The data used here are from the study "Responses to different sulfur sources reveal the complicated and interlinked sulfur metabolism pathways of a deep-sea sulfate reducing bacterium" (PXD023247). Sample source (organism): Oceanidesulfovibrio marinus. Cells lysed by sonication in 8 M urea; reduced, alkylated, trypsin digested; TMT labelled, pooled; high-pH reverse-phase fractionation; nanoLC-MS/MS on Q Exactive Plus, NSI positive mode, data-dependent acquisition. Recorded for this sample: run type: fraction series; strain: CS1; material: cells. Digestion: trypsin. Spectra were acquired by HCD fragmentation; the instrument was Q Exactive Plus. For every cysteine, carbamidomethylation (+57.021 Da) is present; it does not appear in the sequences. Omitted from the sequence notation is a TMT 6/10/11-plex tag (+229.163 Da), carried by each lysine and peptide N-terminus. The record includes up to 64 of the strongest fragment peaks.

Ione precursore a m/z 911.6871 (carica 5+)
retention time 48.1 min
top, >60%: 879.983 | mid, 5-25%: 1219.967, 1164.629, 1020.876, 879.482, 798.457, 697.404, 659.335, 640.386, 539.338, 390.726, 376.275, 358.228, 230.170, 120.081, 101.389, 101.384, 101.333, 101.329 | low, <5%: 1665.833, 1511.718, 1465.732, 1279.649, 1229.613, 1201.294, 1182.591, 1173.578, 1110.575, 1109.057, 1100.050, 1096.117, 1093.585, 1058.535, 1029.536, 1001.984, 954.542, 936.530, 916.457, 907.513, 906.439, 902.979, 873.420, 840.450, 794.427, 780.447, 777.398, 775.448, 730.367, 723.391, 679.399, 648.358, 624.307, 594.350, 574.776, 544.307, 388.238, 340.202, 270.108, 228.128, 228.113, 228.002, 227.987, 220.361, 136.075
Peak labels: {"376.275": "y1+ +K", "539.338": "y2+ +Y", "640.386": "y3+ +T", "697.404": "y4+ +G", "798.457": "y5+ +T", "954.542": "y7+ +GV", "1096.117": "y17++", "388.238": "b2+ +AS", "648.358": "b4+ +PY", "777.398": "b5+ +E", "906.439": "b6+ +E", "1511.718": "b11+", "873.420": "b13++ +PH", "1001.984": "b16++ +TGV", "1058.535": "b17++ +L", "1109.057": "b18++ +T", "1182.591": "b19++ +F", "1020.876": "b23+++", "1110.575": "b26+++ +PGD", "1219.967": "b30+++", "679.399": "y4-H2O+", "340.202": "y4-H2O++", "780.447": "y5-H2O+", "390.726": "y5-H2O++", "936.530": "y7-H2O+", "1229.613": "b9-H2O+", "1100.050": "b18-H2O++", "1173.578": "b19-H2O++", "270.108": "int PGD", "120.081": "imm. F", "136.075": "imm. Y", "230.170": "cleaved tag"}
Putative peptide: ASPYEEQNVYTPHTGVLTFPELKPGDTVAGVTGTYK
Posterior probability: 0.99
Lower-ranked matches: -
Modifications: only the fixed ones
Monoisotopic mass: 4553.3938 Da
Intensity explained: 39%
Backbone bonds with an ion: 19 of 35
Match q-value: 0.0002
Likely also present: QWDAWIAEAM(ox)K (2+, m/z 911.99): b2+ 544.307, y3+ 594.350, b3+ 659.335, y4+ 723.391, b4+ 730.367, y5+ 794.427, y6+ 907.513, b5+ 916.457, b6+ 1029.536, y7+ 1093.585, y8+ 1164.629, y9+ 1279.649, y10+ 1465.732